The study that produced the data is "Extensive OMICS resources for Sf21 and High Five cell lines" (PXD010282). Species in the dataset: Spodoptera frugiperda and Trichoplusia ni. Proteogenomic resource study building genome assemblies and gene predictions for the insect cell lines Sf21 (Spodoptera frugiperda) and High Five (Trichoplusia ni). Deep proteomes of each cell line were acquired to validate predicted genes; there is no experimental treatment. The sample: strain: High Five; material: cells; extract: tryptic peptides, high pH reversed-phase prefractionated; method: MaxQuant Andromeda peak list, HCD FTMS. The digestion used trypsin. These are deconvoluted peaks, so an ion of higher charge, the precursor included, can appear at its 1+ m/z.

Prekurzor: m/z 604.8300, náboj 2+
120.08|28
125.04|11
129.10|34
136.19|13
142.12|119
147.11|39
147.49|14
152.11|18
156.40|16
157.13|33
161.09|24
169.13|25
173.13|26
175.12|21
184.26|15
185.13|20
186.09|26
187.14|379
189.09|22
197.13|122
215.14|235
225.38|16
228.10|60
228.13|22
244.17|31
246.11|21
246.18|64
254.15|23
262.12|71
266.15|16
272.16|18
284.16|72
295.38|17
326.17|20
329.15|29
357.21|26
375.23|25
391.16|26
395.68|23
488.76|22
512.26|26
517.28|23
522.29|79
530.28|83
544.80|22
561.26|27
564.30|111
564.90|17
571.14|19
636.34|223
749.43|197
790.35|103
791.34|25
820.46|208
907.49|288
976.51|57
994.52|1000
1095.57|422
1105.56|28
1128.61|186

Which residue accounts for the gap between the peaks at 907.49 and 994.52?
The gap amounts to 87.03; the matching residue is serine (S) at residue mass 87.03.

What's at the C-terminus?
Lysine, symbol K.

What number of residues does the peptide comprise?
Its length is 11 residues.

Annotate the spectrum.
y9	994.52
y10	1095.57
a2	187.14
y8	907.49
b2	215.14
y5	636.34
y7	820.46
y6	749.43
b2-H2O	197.13
y4	522.29
b3-H2O	284.16
internal NF	262.12
y2	246.18
internal SSA-H2O	228.10
y9-H2O	976.51
y1	147.11
y1-H2O	129.10
internal AI-CO	157.13
immonium F	120.08
internal NFE	391.16
y3-H2O	357.21
y3	375.23
internal TS-CO	161.09
internal SAI-H2O	254.15
y9-H2O^2+	488.76
internal IN	228.13
internal TS	189.09
internal SSA	246.11
internal AI	185.13
internal SAI	272.16

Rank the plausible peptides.
ITSSAINFEVK - almost certain

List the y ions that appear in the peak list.
y1, y2, y3, y4, y5, y6, y7, y8, y9 and y10.

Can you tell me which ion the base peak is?
m/z 994.52, ion y9, the last 9 residues (SSAINFEVK), charge 1+.

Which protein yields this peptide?
Uncharacterized protein LOC113496988 (LOC113496988, A0A7E5VVB0, Trichoplusia ni), residues 20 to 30.

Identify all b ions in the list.
b2.